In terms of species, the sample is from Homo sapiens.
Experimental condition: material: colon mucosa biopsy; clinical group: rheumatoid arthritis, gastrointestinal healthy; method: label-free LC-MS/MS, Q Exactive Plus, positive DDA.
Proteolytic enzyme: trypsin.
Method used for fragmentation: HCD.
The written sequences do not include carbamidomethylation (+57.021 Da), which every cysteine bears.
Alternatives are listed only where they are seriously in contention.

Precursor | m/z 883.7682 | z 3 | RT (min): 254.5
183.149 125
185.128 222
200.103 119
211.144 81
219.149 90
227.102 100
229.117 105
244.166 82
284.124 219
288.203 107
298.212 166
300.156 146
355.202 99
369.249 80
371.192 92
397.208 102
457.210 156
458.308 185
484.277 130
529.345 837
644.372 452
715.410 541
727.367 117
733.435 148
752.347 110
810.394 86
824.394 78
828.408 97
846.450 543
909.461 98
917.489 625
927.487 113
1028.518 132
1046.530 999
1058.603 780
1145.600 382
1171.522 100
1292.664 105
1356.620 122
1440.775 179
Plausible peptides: {"LALADAGDTVEDANFVEAMADAGILR selected as M+1": "probable, 90%"}
Modified residues: none; Matched intensity: 70%; From protein: Leucine--tRNA ligase, cytoplasmic (LARS1, Q9P2J5); Location: 741-766; Order not shown by the fragments: L1-A2, A6-D8, V10-N14, G23-I24, L25-R26
Ion assignments:
1046.530	y10
529.345	y5
917.489	y9
846.450	y8
715.410	y7
644.372	y6
1145.600	y11
185.128	b2
458.308	y4
298.212	b3
300.156	internal-LAD
1028.518	y10-H2O
484.277	b5
1356.620	b14
727.367	b8
288.203	y2
229.117	internal-VE
1292.664	y12
909.461	b10-H2O
828.408	b9
371.192	internal-ALAD
810.394	b9-H2O
369.249	b4